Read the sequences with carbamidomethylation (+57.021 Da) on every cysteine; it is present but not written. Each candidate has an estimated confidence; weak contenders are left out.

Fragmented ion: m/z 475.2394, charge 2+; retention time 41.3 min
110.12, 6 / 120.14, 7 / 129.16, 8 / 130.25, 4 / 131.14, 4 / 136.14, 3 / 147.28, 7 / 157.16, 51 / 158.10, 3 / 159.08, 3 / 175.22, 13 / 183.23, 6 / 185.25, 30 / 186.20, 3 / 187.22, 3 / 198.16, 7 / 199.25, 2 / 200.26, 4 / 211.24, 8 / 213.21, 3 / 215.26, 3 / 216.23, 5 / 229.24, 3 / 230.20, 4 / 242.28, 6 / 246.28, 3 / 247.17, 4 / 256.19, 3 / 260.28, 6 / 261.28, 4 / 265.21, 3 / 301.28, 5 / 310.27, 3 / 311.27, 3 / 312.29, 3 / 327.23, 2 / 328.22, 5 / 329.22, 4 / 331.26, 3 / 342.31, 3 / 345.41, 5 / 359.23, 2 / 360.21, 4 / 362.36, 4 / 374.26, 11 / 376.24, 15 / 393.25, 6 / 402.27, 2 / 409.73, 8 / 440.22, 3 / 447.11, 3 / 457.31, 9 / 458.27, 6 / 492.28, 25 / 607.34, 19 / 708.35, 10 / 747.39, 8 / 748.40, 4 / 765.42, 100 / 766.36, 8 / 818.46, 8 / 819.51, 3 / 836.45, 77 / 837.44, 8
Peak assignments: 175.22 [y1], 393.25 [y2], 492.28 [y3], 607.34 [y4], 708.35 [y5], 765.42 [y6], 836.45 [y7], 185.25 [b2], 242.28 [b3], 376.24 [y2-NH3], 374.26 [y6-H2O++], 818.46 [y7-H2O], 440.22 [b5-H2O], 157.16 [a2], 747.39 [y6-H2O or a7], 766.36 [y6 isotope], 837.44 [y7 isotope]
Proposed peptide: IAGTDVW(diox)R, 90%
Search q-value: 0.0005; Neutral mass: 948.464 Da

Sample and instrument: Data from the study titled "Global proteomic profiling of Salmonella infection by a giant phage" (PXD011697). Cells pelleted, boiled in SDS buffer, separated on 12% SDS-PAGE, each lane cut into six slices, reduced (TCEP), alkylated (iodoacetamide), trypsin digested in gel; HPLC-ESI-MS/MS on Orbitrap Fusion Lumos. Conditions of this sample: organism: Salmonella enterica serovar Typhimurium; material: cells; medium: M9CA medium with glucose. The sample was digested using trypsin. Which instrument? Orbitrap Fusion Lumos. The fragment scans are low resolution (about ±0.5 m/z).